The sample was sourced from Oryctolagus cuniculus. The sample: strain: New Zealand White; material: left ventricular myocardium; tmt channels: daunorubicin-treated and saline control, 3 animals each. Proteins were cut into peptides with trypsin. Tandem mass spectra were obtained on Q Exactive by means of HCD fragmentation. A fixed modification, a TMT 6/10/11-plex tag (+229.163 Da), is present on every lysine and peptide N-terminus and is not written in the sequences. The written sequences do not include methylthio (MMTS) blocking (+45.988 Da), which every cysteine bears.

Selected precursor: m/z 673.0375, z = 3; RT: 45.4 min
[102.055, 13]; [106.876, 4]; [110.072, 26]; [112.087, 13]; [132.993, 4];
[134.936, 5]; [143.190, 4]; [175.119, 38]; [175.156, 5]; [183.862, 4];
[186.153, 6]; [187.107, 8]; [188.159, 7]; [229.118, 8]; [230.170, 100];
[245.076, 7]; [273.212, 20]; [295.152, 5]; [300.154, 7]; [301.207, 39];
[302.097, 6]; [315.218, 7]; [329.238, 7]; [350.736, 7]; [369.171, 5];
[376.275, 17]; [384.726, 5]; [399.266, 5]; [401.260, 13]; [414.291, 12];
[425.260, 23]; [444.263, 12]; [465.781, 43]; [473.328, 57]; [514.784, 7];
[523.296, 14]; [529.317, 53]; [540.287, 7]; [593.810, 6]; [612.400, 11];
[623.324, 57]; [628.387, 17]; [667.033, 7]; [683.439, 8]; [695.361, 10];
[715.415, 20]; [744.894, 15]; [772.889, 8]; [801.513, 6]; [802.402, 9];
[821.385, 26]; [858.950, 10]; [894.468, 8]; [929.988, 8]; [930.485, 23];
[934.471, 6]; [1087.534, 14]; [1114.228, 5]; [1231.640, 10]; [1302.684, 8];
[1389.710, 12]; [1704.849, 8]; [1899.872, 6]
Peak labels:
  376.275 y1 +K
  473.328 y2 +P
  315.218 y3(2+) +R
  350.736 y4(2+) +A
  801.513 y5 +T
  401.260 y5(2+)
  465.781 y6(2+) +E
  523.296 y7(2+) +D
  1231.640 y9 +GE
  1302.684 y10 +A
  1389.710 y11 +S
  695.361 y11(2+)
  744.894 y12(2+) +V
  802.402 y13(2+) +D
  858.950 y14(2+) +L
  301.207 b1 +A
  414.291 b2 +L
  529.317 b3 +D
  628.387 b4 +V
  715.415 b5 +S
  772.889 b13(2+)
  612.400 y3-NH3
  683.439 y4-NH3
  514.784 y7-NH3(2+)
  273.212 a1
  667.033 prec-H2O(3+)
  187.107 internal VS
  229.118 internal LD
  245.076 internal ED
  302.097 internal GED
  102.055 immonium E
  112.087 immonium R-NH3
  230.170 whole tag
First choice: ALDVSAGEDETARPK
How sure: 99%
Calculated mass: 2016.0893 Da; Error: +0.7 ppm; Explained intensity: 63%; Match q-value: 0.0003; Source protein: Acylamino-acid-releasing enzyme (APEH, P25154); Position in protein: 181-195; Neutral mass: 2016.091 Da; Residues whose order the peaks leave open: G7-E8